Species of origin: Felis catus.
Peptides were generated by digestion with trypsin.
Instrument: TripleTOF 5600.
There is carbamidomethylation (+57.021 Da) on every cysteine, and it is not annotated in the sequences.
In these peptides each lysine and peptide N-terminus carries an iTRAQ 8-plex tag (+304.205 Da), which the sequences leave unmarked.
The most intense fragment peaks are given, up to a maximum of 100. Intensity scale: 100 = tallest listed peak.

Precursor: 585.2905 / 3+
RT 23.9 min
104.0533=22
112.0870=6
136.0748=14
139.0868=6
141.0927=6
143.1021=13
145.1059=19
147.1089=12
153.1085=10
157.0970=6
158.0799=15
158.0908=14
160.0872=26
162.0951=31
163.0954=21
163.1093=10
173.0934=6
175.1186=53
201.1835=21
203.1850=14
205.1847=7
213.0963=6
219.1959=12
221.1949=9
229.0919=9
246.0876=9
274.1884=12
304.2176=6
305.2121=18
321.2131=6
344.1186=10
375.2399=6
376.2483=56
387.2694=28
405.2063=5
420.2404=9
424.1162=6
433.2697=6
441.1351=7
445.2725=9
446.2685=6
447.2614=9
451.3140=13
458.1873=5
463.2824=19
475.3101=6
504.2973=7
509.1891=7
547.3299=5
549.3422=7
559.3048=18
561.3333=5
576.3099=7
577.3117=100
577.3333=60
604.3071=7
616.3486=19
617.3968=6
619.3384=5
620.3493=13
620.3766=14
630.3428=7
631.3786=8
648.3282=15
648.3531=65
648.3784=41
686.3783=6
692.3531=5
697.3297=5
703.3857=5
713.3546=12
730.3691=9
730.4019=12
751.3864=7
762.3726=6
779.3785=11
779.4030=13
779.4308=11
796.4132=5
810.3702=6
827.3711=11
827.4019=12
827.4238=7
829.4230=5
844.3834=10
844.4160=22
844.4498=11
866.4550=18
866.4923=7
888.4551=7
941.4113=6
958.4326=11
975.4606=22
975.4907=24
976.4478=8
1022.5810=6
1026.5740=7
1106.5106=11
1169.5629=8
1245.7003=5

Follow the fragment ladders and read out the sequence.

The precursor m/z of 585.2905 at charge 3+ translates to a neutral mass of 1752.850 Da.

Start at 19.018 (water plus a proton) and follow the y series from the C-terminus:
y1 175.1186: +156.1008 = R
y2 274.1884: +99.0698 = V
y3 387.2694: +113.0810 = L/I
y5 616.3486: +229.0792 = a gap (could be D + N, in either order)
y7 844.4160: +228.0674 = maybe N + N
y8 975.4606: +131.0446 = M
y9 1106.5106: +131.0500 = M
What remains between the final y ion and the whole peptide (MH+)? 647.35 = a gap, not read here

b ions in order from the N-terminus, measured from a proton (1.007):
b1 376.2483: +375.2410 = A with the terminal +304.21
b2 463.2824: +87.0341 = S
b3 577.3333: +114.0509 = N
b4 648.3531: +71.0198 = A
b5 779.4030: +131.0499 = M

So far the sequence reads ASNAMM<228.0674><229.0792>LVR, with masses in place of the unread parts. Mass does not tell L from I, so L stands for either.

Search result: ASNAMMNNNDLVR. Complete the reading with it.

NN accounts for the 228.0674 gap (calc. 228.086).
ND accounts for the 229.0792 gap (calc. 229.070).
The whole peptide comes to 1752.855 Da, against 1752.850 measured.

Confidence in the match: 99%
Peaks accounted for:
m/z 104.0533: Imm-M
m/z 112.0870: Imm-R-17
m/z 158.0908: y1-17
m/z 175.1186: y1
m/z 274.1884: y2
m/z 305.2121: whole tag
m/z 344.1186: int. NND
m/z 376.2483: b1
m/z 387.2694: y3
m/z 445.2725: b2-18
m/z 463.2824: b2
m/z 559.3048: b3-18
m/z 577.3333: b3
m/z 616.3486: y5
m/z 630.3428: b4-18
m/z 648.3531: b4
m/z 713.3546: y6-17
m/z 762.3726: b5-17
m/z 779.4030: b5
m/z 827.4019: y7-17
m/z 844.4160: y7
m/z 958.4326: y8-17
m/z 975.4606: y8
m/z 1106.5106: y9